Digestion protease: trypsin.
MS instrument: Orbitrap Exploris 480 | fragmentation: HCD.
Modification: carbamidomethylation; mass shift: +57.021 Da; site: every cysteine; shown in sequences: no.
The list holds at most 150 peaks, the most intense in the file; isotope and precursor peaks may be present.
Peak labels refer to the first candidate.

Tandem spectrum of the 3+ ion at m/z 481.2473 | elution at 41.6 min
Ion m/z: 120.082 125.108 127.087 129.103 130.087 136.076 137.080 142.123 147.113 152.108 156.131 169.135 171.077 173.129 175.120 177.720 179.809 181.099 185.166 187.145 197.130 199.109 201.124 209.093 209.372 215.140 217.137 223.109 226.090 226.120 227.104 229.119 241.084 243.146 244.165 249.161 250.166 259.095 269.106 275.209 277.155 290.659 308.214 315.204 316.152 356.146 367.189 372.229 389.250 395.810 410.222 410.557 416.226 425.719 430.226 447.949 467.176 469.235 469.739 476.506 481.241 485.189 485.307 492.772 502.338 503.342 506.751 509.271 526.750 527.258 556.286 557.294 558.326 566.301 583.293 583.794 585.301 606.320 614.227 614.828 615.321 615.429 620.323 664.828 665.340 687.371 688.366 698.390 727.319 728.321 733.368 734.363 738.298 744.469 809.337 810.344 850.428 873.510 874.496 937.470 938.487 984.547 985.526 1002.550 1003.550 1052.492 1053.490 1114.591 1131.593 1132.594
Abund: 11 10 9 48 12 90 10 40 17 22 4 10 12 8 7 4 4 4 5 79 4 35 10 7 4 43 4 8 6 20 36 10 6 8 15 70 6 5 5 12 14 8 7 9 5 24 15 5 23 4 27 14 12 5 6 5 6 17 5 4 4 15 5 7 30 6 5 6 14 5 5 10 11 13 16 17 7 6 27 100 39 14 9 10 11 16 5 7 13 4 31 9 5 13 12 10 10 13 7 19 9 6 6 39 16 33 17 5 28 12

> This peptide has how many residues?
12 residues in total.

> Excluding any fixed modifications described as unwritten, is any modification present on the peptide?
Nope.

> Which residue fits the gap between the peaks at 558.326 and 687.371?
Difference 129.045, in line with glutamate (E) (residue mass 129.043).

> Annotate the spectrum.
147.11 is y1 +K; 244.17 is y2 +P; 315.20 is y3 +A; 430.23 is y4 +D; 558.33 is y5 +K; 687.37 is y6 +E; 850.43 is y7 +Y; 425.72 is y7²⁺; 937.47 is y8 +S; 469.24 is y8²⁺; 1052.49 is y9 +D; 526.75 is y9²⁺; 583.29 is y10²⁺ +I; 664.83 is y11²⁺ +Y; 277.16 is b2 +LY; 506.75 is b8²⁺; 129.10 is y1-H2O; 130.09 is y1-NH3; 372.23 is b3-H2O; 249.16 is a2; 316.15 is int IDS; 136.08 is Y immonium; 137.08 is Y immonium M+1; 250.17 is a2 M+1; 469.74 is y8²⁺ M+1; 583.79 is y10²⁺ M+1; 1053.49 is y9 M+1

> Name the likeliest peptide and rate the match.
- LYIDSYEKDAPK	99%

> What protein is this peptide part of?
Phosphoglucomutase-1 (PGM1, G1KHK5, Anolis carolinensis), residues 516 to 527; number of other genes with the same peptide: 1.

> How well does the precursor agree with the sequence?
The m/z should be 481.2452 in theory, so the error is +4.4 ppm.

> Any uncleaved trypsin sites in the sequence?
1, namely after K8.

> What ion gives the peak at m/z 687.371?
The ion observed at m/z 687.371 is y6. It represents the last 6 residues (EKDAPK), charge 1+.